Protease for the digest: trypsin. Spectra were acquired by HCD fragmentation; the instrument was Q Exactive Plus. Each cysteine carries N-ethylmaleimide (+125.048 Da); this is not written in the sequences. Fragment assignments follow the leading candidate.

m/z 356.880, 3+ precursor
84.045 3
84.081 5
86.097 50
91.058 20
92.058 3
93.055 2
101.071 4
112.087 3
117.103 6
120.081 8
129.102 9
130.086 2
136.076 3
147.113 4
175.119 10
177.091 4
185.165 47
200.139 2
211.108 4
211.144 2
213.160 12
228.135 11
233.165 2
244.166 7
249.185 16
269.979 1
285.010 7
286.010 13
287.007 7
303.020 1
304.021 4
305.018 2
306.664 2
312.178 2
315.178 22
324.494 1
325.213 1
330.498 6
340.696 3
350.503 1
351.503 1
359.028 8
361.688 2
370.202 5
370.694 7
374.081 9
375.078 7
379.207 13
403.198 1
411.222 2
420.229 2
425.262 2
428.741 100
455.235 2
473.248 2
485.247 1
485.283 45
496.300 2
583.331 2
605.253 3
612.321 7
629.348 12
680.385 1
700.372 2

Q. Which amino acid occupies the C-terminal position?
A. Arginine [R].

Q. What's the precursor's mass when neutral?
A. 1067.618 Da, i.e. (m/z − 1.00728) × 3.

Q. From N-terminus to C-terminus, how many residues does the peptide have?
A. Length: 9 residues.

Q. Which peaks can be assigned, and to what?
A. {"84.045": "immonium Q-17", "86.097": "immonium L/I", "101.071": "immonium Q", "112.087": "immonium R-17", "175.119": "y1", "185.165": "a2", "200.139": "VQ-28 internal", "213.160": "b2", "228.135": "VQ internal", "306.664": "y5-17^2", "315.178": "y5^2", "370.202": "y6-18^2", "370.694": "y6-17^2", "379.207": "y6^2", "420.229": "y7-17^2", "428.741": "y7^2", "455.235": "PSNR internal", "485.283": "y8^2", "612.321": "y5-17", "629.348": "y5"}

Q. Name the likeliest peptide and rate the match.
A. VIVQPSNRR (confidence 99%)
Apparently also in the isolation window: QDM(+15.99)PSALHR (3+, m/z 357.51): y2 312.178, y3 425.262, y4 496.300, y5 583.331, y6 680.385